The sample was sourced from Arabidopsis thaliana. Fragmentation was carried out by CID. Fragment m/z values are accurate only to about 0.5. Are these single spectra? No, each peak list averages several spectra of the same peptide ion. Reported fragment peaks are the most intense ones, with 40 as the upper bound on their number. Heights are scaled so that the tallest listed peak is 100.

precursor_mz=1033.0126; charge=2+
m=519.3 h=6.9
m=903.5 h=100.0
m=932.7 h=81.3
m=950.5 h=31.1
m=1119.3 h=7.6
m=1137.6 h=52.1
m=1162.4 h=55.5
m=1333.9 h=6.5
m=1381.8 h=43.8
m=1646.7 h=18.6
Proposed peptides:
  [iTRAQ8plex]-NSGLGGLSFDEGQFSVF | very likely
Formula: C86[13C]7H137N22[15N]O30
Calculated mass: 2064.0107 Da
Share of listed intensity explained: 67%
Order not fixed by the main ion series: S2-L7, S8-F9, D10-E11, G12-F17
Peak identities: {"903.5": "b7", "1137.6": "b9", "1162.4": "y10", "1381.8": "b11", "1646.7": "y16"}